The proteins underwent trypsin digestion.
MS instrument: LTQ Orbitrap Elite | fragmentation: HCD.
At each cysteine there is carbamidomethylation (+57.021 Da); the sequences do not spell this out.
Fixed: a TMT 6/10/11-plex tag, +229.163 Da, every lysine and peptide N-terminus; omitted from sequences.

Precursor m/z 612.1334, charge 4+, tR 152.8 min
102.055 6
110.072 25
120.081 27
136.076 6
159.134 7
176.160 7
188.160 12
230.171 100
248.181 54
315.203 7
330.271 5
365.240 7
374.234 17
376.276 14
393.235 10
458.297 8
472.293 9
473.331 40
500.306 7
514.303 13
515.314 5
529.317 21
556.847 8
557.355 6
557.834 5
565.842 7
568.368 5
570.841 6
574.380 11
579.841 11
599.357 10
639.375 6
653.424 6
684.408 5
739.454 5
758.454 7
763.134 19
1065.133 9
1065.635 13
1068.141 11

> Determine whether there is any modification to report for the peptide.
No, there is none to report.

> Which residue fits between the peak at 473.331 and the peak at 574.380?
The gap is 101.049, which matches threonine (T), residue mass 101.048.

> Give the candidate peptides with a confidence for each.
1. YYKNIGLGFKTPK, 0.99

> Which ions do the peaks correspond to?
230.171 whole tag; 473.331 y2+; 120.081 immonium F; 376.276 y1+; 514.303 b4++; 574.380 y3+; 393.235 b1+; 599.357 b6++; 365.240 a1+; 570.841 b5++; 653.424 y8++; 557.355 y3-NH3+; 136.076 immonium Y; 684.408 b8++; 568.368 y6++

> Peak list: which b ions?
b1, b4, b5, b6 and b8.

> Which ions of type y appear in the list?
y1, y2, y3, y6 and y8.

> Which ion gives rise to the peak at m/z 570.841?
What appears at m/z 570.841 is b5++, namely the first 5 residues (YYKNI), charge 2+.

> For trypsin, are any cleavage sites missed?
2, after K3 and K10.